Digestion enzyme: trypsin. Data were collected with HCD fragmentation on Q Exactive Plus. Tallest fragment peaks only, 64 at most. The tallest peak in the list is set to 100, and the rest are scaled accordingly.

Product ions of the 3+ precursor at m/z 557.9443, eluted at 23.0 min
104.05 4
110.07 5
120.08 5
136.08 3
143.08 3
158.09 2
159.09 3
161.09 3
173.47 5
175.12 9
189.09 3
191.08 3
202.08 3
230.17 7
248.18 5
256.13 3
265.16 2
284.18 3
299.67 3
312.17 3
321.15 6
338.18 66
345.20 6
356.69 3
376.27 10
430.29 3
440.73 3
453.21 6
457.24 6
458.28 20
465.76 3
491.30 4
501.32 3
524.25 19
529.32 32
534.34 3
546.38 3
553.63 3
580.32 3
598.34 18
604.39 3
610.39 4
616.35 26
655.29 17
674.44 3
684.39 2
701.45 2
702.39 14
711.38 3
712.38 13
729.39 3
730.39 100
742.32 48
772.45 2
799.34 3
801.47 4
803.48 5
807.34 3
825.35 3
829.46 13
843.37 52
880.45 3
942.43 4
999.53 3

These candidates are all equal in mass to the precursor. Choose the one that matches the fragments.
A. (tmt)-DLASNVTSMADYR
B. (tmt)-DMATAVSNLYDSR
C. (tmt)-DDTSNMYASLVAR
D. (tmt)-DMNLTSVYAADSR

Option A, (tmt)-DLASNVTSMADYR. Matched b and y ions by option: 14 for A, 2 for B, 2 for C and 2 for D.

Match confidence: 99%
Assignments: 104.05 [M immonium] | 136.08 [Y immonium] | 158.09 [y1-NH3] | 161.09 [internal-TS-CO] | 175.12 [y1] | 189.09 [internal-TS] | 202.08 [internal-SN] | 230.17 [whole tag] | 321.15 [y2-NH3] | 338.18 [y2] | 345.20 [b1] | 430.29 [a2] | 453.21 [y3] | 458.28 [b2] | 501.32 [a3] | 524.25 [y4] | 529.32 [b3] | 598.34 [b4-H2O] | 616.35 [b4] | 655.29 [y5] | 702.39 [a5] | 712.38 [b5-H2O] | 730.39 [b5] | 742.32 [y6] | 801.47 [a6] | 825.35 [y7-H2O] | 829.46 [b6] | 843.37 [y7] | 942.43 [y8] | 999.53 [b8-H2O]